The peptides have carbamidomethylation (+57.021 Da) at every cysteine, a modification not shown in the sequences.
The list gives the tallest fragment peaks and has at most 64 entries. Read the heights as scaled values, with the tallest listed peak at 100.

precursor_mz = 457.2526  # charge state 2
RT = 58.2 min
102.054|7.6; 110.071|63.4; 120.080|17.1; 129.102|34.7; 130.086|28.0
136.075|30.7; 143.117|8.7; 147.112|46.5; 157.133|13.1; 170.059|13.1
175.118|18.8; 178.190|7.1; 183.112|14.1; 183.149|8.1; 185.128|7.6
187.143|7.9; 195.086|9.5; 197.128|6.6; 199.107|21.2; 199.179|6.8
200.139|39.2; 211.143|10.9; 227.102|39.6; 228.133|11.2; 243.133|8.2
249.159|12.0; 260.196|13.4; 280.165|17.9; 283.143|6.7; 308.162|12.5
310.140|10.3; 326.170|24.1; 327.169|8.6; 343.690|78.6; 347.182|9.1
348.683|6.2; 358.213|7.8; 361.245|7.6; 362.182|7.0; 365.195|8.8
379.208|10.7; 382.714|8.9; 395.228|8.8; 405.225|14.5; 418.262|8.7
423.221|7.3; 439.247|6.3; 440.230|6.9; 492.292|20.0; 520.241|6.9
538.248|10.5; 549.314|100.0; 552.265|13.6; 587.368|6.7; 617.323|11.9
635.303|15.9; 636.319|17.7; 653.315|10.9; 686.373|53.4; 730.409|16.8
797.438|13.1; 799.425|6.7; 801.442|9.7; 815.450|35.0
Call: NLHGLFGR (prob. 98%)
Modified residues: none | Formula: C41H64N14O10 | Error: -2.6 ppm | Backbone bonds with an ion: 5 of 7 | Neutral mass: 912.491 Da | Termini: one end was not made by the enzyme | Order not shown by the fragments: N1-L2, F6-G7
Ion assignments: 110.071: imm H; 120.080: imm F; 175.118: y1; 200.139: a2; 228.133: b2; 343.690: y6++; 347.182: b3-H2O; 362.182: y3-NH3; 365.195: b3; 379.208: y3; 492.292: y4; 549.314: y5; 686.373: y6

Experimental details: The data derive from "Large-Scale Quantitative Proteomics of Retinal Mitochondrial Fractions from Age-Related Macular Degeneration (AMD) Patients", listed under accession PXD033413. organism=Homo sapiens. Conditions of this sample: material: retinal pigment epithelium, organelle-enriched fraction; clinical group: early AMD (Minnesota Grading System stage 2). Proteins were subjected to digestion with trypsin. The instrument was Orbitrap Fusion Lumos.